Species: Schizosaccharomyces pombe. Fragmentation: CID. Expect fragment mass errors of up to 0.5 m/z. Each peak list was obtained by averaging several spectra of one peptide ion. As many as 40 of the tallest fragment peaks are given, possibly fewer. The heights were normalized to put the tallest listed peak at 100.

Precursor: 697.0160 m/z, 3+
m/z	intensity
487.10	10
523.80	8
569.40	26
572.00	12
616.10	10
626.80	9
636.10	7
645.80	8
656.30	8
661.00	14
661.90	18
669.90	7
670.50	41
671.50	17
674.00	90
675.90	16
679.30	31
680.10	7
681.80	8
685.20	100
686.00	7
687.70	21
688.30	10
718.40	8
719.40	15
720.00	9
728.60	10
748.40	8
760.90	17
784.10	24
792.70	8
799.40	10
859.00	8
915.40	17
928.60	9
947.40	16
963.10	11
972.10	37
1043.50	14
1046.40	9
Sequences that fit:
  EFDLENAQVDEETPVLLK - 0.99
Mods: none; Protein: Zinc-type alcohol dehydrogenase-like protein PB24D3.08c (SPAPB24D3.08c, Q9C0Y6); Location: 32-49
What each peak is:
487.10	10	b4-H2O
523.80	8	b9²⁺
569.40	26	y5
572.00	12	y10²⁺
616.10	10	?
626.80	9	?
636.10	7	y11²⁺
645.80	8	b11²⁺
656.30	8	?
661.00	14	?
661.90	18	?
669.90	7	?
670.50	41	y6
671.50	17	?
674.00	90	?
675.90	16	?
679.30	31	?
680.10	7	?
681.80	8	?
685.20	100	?
686.00	7	?
687.70	21	?
688.30	10	?
718.40	8	?
719.40	15	y13-H2O²⁺
720.00	9	?
728.60	10	y13²⁺
748.40	8	b6
760.90	17	b13²⁺
784.10	24	?
792.70	8	?
799.40	10	y7
859.00	8	b15²⁺
915.40	17	b16²⁺
928.60	9	y8
947.40	16	b8
963.10	11	b17-H2O²⁺
972.10	37	b17²⁺
1043.50	14	y9
1046.40	9	b9